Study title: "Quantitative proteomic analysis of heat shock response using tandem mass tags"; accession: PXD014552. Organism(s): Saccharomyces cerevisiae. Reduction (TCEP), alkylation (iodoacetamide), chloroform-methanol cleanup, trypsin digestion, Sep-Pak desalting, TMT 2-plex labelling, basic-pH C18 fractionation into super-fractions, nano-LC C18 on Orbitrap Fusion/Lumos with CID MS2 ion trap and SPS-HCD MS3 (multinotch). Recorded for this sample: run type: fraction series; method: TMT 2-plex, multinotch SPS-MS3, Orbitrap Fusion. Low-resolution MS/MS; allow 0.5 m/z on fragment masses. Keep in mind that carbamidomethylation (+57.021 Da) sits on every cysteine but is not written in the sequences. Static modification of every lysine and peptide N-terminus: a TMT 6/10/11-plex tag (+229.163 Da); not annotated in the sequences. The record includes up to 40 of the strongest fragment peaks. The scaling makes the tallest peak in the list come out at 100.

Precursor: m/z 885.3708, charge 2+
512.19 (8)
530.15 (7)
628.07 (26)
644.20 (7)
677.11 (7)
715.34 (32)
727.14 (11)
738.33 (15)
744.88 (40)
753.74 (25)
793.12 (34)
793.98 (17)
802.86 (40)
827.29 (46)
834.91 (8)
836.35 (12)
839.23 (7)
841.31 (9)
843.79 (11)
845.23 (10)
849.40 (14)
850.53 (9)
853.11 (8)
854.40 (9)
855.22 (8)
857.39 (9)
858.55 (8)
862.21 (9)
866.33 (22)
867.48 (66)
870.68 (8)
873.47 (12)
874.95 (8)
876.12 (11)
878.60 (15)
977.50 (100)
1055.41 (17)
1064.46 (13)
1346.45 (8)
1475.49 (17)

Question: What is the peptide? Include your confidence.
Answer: {"ELGDAYVSS(ph)DEEF": "fairly confident", "ELGDAYVS(ph)SDEEF": "doubtful"}

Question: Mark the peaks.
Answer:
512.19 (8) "none"
530.15 (7) "none"
628.07 (26) "none"
644.20 (7) "b4"
677.11 (7) "none"
715.34 (32) "b5"
727.14 (11) "none"
738.33 (15) "none"
744.88 (40) "none"
753.74 (25) "none"
793.12 (34) "y6"
793.98 (17) "y6 isotope"
802.86 (40) "none"
827.29 (46) "none"
834.91 (8) "none"
836.35 (12) "p-H3PO4^2+"
839.23 (7) "none"
841.31 (9) "none"
843.79 (11) "none"
845.23 (10) "none"
849.40 (14) "none"
850.53 (9) "none"
853.11 (8) "none"
854.40 (9) "none"
855.22 (8) "none"
857.39 (9) "none"
858.55 (8) "none"
862.21 (9) "none"
866.33 (22) "none"
867.48 (66) "none"
870.68 (8) "none"
873.47 (12) "none"
874.95 (8) "none"
876.12 (11) "p-H2O^2+"
878.60 (15) "b6"
977.50 (100) "b7"
1055.41 (17) "y8"
1064.46 (13) "b8"
1346.45 (8) "b10"
1475.49 (17) "b11"

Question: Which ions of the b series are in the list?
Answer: b4, b5, b6, b7, b8, b10 and b11.